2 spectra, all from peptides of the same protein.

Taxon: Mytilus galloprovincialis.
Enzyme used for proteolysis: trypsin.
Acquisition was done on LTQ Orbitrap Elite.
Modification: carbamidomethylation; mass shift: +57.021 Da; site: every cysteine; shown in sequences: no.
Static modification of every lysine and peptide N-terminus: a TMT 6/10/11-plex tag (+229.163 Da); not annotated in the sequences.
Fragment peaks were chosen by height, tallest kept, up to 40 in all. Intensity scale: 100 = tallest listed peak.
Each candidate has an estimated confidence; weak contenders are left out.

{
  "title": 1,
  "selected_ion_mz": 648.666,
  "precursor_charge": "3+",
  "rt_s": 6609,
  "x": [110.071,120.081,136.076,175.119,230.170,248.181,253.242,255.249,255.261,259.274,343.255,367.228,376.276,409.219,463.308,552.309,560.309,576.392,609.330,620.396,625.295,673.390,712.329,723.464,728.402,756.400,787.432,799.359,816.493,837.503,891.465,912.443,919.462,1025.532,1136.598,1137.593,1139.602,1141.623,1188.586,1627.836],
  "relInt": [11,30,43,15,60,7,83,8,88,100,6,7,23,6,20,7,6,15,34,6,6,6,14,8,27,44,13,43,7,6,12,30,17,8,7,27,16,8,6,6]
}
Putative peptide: HGQGFYLLSSSEYAR, almost certain, 99%
Matched peaks: Imm-H (110.071) | Imm-F (120.081) | Imm-Y (136.076) | y1 (175.119) | cleaved tag (230.170) | b1 (367.228) | y3 (409.219) | b3 (552.309) | b4 (609.330) | y5 (625.295) | y6 (712.329) | a5 (728.402) | b5 (756.400) | y7 (799.359) | a6 (891.465) | y8 (912.443) | b6 (919.462) | y9 (1025.532) | y10 (1188.586)
Further peaks fit a co-eluting peptide: KNDYQNFLSK/3 at m/z 648.71, with y1 (376.276) | y2 (463.308) | y3 (576.392) | y4 (723.464) | b3 (816.493) | y5 (837.503)

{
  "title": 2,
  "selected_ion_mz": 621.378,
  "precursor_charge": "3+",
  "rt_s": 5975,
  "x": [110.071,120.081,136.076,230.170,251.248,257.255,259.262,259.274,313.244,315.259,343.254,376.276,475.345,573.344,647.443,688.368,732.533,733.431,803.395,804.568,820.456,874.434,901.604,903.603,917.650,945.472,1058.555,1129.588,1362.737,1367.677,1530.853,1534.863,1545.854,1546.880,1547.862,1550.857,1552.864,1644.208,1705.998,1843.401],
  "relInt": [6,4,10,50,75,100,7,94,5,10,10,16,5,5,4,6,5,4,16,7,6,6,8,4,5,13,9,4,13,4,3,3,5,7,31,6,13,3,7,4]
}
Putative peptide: ITEDDAALAKK, almost certain, 99%
Matched peaks: cleaved tag (230.170) | a1 (315.259) | b1 (343.254) | y1 (376.276) | b3 (573.344) | b4 (688.368) | b5 (803.395) | y3 (804.568) | b6 (874.434) | y4 (917.650) | b7 (945.472) | b8 (1058.555) | b9 (1129.588)

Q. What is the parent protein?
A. Lethal(2) giant larvae protein (MGAL_10B072131, A0A8B6C4P6).

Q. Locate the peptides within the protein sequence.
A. HGQGFYLLSSSEYAR (581-595), ITEDDAALAKK (762-772).

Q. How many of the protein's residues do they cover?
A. They cover 3% of the protein, 26 of its 789 residues.